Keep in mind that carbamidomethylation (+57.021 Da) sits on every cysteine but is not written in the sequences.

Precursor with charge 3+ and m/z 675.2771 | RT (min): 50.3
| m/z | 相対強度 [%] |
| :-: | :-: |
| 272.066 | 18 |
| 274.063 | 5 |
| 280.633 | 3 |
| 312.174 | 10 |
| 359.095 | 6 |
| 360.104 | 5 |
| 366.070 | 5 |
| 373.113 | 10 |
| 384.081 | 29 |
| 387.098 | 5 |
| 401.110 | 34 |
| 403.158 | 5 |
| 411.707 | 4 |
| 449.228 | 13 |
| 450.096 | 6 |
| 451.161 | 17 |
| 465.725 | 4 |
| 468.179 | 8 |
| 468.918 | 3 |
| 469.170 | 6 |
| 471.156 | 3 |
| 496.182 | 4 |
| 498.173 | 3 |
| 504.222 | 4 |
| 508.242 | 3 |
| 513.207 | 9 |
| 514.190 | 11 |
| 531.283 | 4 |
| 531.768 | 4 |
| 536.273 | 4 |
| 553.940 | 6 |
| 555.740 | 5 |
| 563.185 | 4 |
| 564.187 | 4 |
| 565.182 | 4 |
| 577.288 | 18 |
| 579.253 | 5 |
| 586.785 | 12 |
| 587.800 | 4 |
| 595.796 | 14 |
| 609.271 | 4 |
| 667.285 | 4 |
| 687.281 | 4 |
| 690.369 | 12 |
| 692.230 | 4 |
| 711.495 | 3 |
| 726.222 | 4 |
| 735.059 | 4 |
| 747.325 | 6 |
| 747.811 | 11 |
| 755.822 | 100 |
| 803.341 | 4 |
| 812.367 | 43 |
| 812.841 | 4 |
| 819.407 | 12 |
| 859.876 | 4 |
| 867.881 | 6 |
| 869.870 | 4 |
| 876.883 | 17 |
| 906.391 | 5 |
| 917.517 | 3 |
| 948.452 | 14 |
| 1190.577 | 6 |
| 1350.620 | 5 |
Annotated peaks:
312.17,y2 +HR
449.23,y3 +H
577.29,y4 +Q
690.37,y5 +L
819.41,y6 +E
948.45,y7 +E
1190.58,y9 +EL
595.80,y9^2
1350.62,y10 +C
755.82,y11^2 +C
812.37,y12^2 +L
876.88,y13^2 +E
272.07,b2 +CQ[Ammonia-loss]
401.11,b3 +E
514.19,b4 +L
280.63,y4-NH3^2
465.73,y7-H2O^2
586.79,y9-H2O^2
667.29,y10-NH3^2
867.88,y13-H2O^2
384.08,b3-NH3
496.18,b4-H2O
373.11,a3
403.16,internal ELC
508.24,internal ELQH
563.19,internal ELCC
Rank 1: CQ[Ammonia-loss]ELCCELEELQHHR
Confidence: 90%
Modified residues: ammonia loss on Q2
Elemental formula: C81H126N26O29S3
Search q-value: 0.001
Order taken from the database: C1-Q2, E7-L8, H14-R15

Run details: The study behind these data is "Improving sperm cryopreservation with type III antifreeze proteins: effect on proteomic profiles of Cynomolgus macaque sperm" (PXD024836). Experimental condition: organism: Macaca fascicularis; material: sperm. Digestion protease: trypsin. The spectra were recorded on timsTOF Pro.